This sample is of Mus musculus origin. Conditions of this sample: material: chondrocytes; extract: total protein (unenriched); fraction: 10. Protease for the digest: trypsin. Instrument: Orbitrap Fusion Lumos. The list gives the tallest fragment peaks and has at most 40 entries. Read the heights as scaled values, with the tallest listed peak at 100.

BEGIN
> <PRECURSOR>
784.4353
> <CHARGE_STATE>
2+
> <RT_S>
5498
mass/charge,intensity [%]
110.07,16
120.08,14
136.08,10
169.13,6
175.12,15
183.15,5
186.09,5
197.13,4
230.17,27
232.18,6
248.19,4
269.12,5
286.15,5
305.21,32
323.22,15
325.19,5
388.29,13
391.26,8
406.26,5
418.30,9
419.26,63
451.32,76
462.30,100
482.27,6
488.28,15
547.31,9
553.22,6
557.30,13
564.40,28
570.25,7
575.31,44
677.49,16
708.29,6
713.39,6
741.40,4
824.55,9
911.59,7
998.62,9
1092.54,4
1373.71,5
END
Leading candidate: [TMTpro]-NC[Trioxidation]SSFLIK[TMTpro]
Match confidence: 90%
Other candidates: none found
Modifications: a TMTpro tag on the N-terminus, trioxidation on C2 and a TMTpro tag on K8 | Precursor error: -0.8 ppm | Cleavages seen: 7 of 7 | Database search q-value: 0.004 | Species: Mus musculus
Fragment assignments: F immonium 120.08 | whole tag 305.21 | a1 391.26 | b1 419.26 | y1 451.32 | b2-NH3 553.22 | y2 564.40 | b2 570.25 | y7^2 575.31 | y3 677.49 | y4 824.55 | y5 911.59 | y6 998.62